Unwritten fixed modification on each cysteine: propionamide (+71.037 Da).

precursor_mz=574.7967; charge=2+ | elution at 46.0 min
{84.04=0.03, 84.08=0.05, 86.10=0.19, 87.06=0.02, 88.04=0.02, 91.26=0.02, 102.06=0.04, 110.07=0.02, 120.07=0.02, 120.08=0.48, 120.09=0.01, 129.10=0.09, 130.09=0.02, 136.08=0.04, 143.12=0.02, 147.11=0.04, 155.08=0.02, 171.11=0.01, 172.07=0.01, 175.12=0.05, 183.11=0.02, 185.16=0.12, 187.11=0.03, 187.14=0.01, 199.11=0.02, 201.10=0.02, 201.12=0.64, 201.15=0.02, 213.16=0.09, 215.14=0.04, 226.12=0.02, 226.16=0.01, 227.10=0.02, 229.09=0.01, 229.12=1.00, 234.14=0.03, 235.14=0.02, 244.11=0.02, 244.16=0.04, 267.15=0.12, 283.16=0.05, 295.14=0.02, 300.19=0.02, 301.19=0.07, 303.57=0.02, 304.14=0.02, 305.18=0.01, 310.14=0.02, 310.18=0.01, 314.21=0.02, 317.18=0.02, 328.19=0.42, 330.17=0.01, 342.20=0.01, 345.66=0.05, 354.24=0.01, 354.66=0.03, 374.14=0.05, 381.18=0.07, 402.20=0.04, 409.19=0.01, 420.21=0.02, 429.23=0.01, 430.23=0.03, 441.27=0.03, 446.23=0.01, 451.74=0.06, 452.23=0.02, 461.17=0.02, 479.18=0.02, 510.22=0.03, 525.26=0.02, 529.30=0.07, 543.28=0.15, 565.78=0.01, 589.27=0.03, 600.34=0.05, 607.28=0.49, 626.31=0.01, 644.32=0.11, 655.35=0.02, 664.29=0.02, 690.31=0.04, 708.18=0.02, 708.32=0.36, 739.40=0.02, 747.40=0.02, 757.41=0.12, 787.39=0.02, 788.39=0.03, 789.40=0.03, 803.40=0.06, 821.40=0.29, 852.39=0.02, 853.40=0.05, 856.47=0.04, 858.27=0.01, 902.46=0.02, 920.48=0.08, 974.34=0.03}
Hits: {"DLVLTPEM(ox)SK": "near certain"}
Chemical formula: C49H85N11O18S | Calculated mass: 1147.5795 Da | Precursor mass error: -0.5 ppm | Explained intensity: 74% | Bonds covered: 8 of 9 | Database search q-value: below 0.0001 | From protein: Epoxide hydrolase 2 (EPHX2, F6QS88) | Stretches of unproven order: D1-L2
Peak labels: 229.12 -> b2, 201.12 -> a2, 607.28 -> y5, 328.19 -> b3, 708.32 -> y6, 821.40 -> y7, 86.10 -> immonium L/I, 543.28 -> y5-CH4SO, 757.41 -> y7-CH4SO, 185.16 -> internal LV-CO, 644.32 -> y6-CH4SO, 129.10 -> y1-H2O, 213.16 -> internal LV, 920.48 -> y8, 381.18 -> y3, 451.74 -> y8-H2O^2+, 803.40 -> y7-H2O, 84.08 -> immonium K-NH3, 374.14 -> internal PEM(ox), 345.66 -> y6-H2O^2+, 102.06 -> immonium E, 147.11 -> y1, 402.20 -> y7-H2O^2+, 690.31 -> y6-H2O, 856.47 -> y8-CH4SO, 215.14 -> internal LT, 589.27 -> y5-H2O, 84.04 -> immonium E-H2O, 441.27 -> b4, 234.14 -> y2, 354.66 -> y6^2+, 510.22 -> y4, 304.14 -> y5^2+, 314.21 -> internal VLT, 317.18 -> y3-CH4SO, 461.17 -> internal PEM(ox)S, 130.09 -> y1-NH3, 452.23 -> y8-NH3^2+, 227.10 -> internal PE, 300.19 -> a3, 902.46 -> y8-H2O, 88.04 -> a1, 199.11 -> internal TP, 187.14 -> internal LT-CO, 310.18 -> b3-H2O, 171.11 -> internal TP-CO, 446.23 -> y4-CH4SO

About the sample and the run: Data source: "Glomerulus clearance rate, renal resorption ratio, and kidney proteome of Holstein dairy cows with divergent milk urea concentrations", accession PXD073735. Organism: Bos taurus. Sample conditions: strain: German Holstein; material: kidney cortex and medulla; medium: total mixed ration, 15% crude protein. Proteolysis was carried out with trypsin. MS used: Q Exactive HF.